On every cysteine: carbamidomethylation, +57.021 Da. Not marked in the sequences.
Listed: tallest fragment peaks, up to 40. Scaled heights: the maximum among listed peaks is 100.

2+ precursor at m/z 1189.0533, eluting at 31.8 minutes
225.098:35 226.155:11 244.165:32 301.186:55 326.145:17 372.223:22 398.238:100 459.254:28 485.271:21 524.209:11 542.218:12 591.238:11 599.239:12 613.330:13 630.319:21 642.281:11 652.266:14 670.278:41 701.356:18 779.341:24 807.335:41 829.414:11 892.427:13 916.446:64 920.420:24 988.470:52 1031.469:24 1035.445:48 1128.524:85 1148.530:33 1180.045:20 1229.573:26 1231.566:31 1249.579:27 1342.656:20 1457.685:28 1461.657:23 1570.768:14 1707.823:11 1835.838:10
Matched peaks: 244.165 = y2 +PK; 301.186 = y3 +G; 372.223 = y4 +A; 459.254 = y5 +S; 630.319 = y7 +GN; 701.356 = y8 +A; 829.414 = y10 +GA; 916.446 = y11 +S; 1031.469 = y12 +N[Deamidated]; 1128.524 = y13 +P; 1229.573 = y14 +T; 1342.656 = y15 +I; 1457.685 = y16 +D; 1570.768 = y17 +L; 1707.823 = y18 +H; 225.098 = b2 +SH; 326.145 = b3 +T; 542.218 = b5 +SE; 599.239 = b6 +G; 670.278 = b7 +A; 807.335 = b8 +H; 920.420 = b9 +L; 1035.445 = b10 +D; 1148.530 = b11 +I; 1249.579 = b12 +T; 1461.657 = b14 +PN[Deamidated]; 226.155 = y2-H2O; 524.209 = b5-H2O; 652.266 = b7-H2O; 1231.566 = b12-H2O; 642.281 = a7; 779.341 = a8; 892.427 = a9; 1180.045 = prec-H2O²⁺
Sequence: SHTSEGAHLDITPN[Deamidated]SGAAGNSAGPK
How sure: 99%
Modifications: deamidation on N14 | Molecular formula: C97H153N31O39 | Share of listed intensity explained: 81% | Source protein: Protein NDRG1 (NDRG1, Q92597) | Location: 364-388 | Species: Homo sapiens | Precursor neutral mass: 2376.092 Da | Stretches of unproven order: S1-H2, S4-E5, G16-A17, G19-N20, P24-K25

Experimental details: Source species: Homo sapiens. Proteins were subjected to digestion with trypsin. Fragmented using HCD.